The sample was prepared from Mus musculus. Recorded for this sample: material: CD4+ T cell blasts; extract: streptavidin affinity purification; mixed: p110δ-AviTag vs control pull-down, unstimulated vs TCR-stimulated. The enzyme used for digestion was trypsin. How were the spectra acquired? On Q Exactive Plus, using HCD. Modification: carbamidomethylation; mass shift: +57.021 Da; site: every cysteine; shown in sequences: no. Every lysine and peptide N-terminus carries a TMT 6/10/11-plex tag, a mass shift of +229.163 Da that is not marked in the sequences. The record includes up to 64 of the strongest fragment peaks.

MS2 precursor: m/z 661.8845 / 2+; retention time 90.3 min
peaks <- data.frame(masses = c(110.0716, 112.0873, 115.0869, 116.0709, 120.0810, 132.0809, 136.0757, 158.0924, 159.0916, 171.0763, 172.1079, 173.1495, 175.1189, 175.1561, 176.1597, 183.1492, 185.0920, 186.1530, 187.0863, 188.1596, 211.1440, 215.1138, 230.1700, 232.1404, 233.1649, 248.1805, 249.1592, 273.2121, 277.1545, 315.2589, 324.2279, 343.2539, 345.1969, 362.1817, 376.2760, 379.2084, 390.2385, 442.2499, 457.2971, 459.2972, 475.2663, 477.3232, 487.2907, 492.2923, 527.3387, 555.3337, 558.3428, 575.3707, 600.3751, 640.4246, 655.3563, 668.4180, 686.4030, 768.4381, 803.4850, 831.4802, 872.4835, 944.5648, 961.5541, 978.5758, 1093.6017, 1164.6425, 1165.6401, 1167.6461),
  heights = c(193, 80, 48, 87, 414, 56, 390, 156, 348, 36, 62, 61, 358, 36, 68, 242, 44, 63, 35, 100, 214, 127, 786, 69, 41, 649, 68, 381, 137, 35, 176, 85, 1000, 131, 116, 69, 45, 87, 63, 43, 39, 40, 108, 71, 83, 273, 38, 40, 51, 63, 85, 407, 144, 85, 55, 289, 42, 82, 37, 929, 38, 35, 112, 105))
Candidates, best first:
1. DPILYLFGR - 99%
Modifications: only the fixed ones | Chemical formula: C61[13C]4H100N13[15N]O15 | Theoretical neutral mass: 1321.7597 Da | Error: -4.0 ppm | Share of listed intensity explained: 69% | Bonds covered: 8 of 8 | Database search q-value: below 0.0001 | Observed mass: 1321.754 Da | Residues the ladder does not order: none
Explained peaks:
345.1969  b1
978.5758  y8
230.1700  tag ion
120.0810  F immonium
668.4180  b4
136.0757  Y immonium
175.1189  y1
831.4802  b5
555.3337  b3
183.1492  PI-CO internal
211.1440  PI internal
324.2279  PIL internal
158.0924  y1-NH3
277.1545  LY internal
362.1817  y3-NH3
215.1138  y2-NH3
487.2907  PILY internal
442.2499  b2
655.3563  y5
768.4381  y6
527.3387  a3
944.5648  b6
112.0873  R-NH3 immonium
492.2923  y4
379.2084  y3
232.1404  y2
249.1592  LY-CO internal
640.4246  a4
803.4850  a5
600.3751  PILYL internal
390.2385  ILY internal
475.2663  y4-NH3
961.5541  y8-NH3